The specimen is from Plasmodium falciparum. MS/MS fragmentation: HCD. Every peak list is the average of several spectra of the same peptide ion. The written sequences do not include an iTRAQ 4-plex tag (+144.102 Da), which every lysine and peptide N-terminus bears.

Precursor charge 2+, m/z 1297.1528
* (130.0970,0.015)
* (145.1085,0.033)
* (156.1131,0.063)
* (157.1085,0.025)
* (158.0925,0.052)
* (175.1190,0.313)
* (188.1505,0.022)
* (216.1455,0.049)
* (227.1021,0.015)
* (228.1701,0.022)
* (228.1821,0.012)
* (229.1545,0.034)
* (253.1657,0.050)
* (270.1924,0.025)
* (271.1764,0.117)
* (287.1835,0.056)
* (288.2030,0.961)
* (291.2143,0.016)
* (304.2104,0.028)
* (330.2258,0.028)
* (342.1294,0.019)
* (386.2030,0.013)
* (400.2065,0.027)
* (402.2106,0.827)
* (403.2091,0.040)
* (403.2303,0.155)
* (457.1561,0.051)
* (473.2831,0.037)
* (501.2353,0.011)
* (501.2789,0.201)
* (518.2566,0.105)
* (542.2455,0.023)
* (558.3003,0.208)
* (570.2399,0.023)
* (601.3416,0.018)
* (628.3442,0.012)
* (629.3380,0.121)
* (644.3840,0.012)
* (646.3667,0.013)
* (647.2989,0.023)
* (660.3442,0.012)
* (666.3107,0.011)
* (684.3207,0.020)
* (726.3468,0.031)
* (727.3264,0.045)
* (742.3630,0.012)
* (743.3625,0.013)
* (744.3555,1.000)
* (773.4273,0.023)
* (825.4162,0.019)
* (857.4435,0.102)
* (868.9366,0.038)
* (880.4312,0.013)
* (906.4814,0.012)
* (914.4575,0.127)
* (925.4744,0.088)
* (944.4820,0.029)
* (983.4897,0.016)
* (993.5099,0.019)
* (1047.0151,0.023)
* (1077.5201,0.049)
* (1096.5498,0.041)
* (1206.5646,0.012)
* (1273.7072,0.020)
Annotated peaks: 175.1190 -> y1 | 288.2030 -> y2 | 403.2303 -> y3 | 518.2566 -> y4 | 647.2989 -> y5 | 914.4575 -> y8 | 1077.5201 -> y9 | 1206.5646 -> y10 | 825.4162 -> y13++ | 1047.0151 -> y18++ | 1096.5498 -> y19++ | 216.1455 -> b1 | 287.1835 -> b2 | 402.2106 -> b3 | 501.2789 -> b4 | 558.3003 -> b5 | 629.3380 -> b6 | 857.4435 -> b8 | 944.4820 -> b9 | 1273.7072 -> b11 | 868.9366 -> b15++ | 925.4744 -> b16++ | 157.1085 -> y1-H2O | 158.0925 -> y1-NH3 | 270.1924 -> y2-H2O | 271.1764 -> y2-NH3 | 386.2030 -> y3-NH3 | 501.2353 -> y4-NH3 | 727.3264 -> y6-NH3 | 726.3468 -> b7-H2O | 983.4897 -> b10-H2O | 628.3442 -> b11-H2O++ | 188.1505 -> a1 | 473.2831 -> a4 | 601.3416 -> a6 | 227.1021 -> internal PE | 330.2258 -> internal GK | 342.1294 -> internal PED | 457.1561 -> internal PEDD | 570.2399 -> internal PEDDI | 145.1085 -> intact tag | 403.2091 -> b3 M+1
Best candidate: AADVGADLSGKNEYGIPEDDIR (prob. 99%)
PTMs: only the fixed ones; Formula: C105[13C]6H177N29[15N]2O40; Calculated mass: 2592.2911 Da; Share of listed intensity explained: 74%; Backbone bonds with an ion: 19 of 21